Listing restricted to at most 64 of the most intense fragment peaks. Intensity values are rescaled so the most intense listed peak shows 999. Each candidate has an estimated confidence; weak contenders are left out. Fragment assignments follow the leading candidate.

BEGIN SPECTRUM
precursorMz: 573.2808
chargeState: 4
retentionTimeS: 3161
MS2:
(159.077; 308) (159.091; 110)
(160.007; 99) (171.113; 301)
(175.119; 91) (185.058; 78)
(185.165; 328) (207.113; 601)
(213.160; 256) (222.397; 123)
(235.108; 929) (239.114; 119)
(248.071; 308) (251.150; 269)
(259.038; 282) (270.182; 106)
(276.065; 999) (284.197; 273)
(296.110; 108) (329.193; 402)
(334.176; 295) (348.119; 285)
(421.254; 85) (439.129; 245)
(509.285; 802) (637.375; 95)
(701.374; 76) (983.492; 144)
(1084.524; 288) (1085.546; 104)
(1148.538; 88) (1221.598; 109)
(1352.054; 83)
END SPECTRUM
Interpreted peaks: y1 +R (175.119), y3 +PG (329.193), y6 +KPM[+15.9949] (701.374), y9 +TC[+57.0215]W (1148.538), b2 +DC[+57.0215] (276.065), b3 +Y (439.129), y5-CH4SO (509.285), y6-CH4SO (637.375), y8-CH4SO (983.492), y10-CH4SO (1221.598), a2 (248.071), internal VLG (270.182), internal AVL (284.197), internal YAV (334.176), internal GIIH (421.254), immonium W (159.091)
Best match: DC[+57.0215]YAVLGIIHTC[+57.0215]WKPM[+15.9949]PGR (90%)
PTMs: carbamidomethylation on C2, carbamidomethylation on C12 and oxidation on M16
Chemical formula: C101H156N28O27S3
Precursor error: +3.7 ppm
Matched intensity: 48%
Protein match: GTP pyrophosphokinase (relA, O54408)
Residues: 277-295
Taxon: Bacillus subtilis

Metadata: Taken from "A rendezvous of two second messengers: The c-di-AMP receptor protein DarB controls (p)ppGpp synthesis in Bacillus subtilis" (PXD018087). The sample analysed here came from Bacillus subtilis subsp. subtilis str. 168. Enzymatic digestion was performed using trypsin. Fragmentation method: HCD.